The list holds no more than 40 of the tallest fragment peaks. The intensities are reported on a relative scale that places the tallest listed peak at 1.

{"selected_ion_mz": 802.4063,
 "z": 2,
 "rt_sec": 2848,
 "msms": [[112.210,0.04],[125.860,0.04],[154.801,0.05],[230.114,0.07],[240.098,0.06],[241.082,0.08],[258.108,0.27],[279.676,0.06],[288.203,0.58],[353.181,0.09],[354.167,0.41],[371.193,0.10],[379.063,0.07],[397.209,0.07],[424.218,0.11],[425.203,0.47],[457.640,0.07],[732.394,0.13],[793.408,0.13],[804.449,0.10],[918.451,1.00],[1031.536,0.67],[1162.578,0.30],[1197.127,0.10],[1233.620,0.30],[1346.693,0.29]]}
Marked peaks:
288.203: y2
732.394: y6
918.451: y8
1031.536: y9
1162.578: y10
1233.620: y11
1346.693: y12
258.108: b2
371.193: b3
240.098: b2-H2O
241.082: b2-NH3
353.181: b3-H2O
354.167: b3-NH3
424.218: b4-H2O
425.203: b4-NH3
230.114: a2
793.408: p-H2O 2+
Proposed sequence: QELAMLN[Deamidated]AVTEDLR
Reliability: 0.99
PTMs: deamidation on N7; Calculated monoisotopic mass: 1602.7923 Da; Explained intensity: 89%; Protein: Scavenger receptor class A member 5 (SCARA5, Q6ZMJ2); Protein's organism: Homo sapiens; Neutral mass: 1602.798 Da; Order not shown by the fragments: Q1-E2, N7-A8, V9-D12, L13-R14

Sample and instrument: The sample material stems from Homo sapiens. The digestion used trypsin. Fragmentation technique: HCD.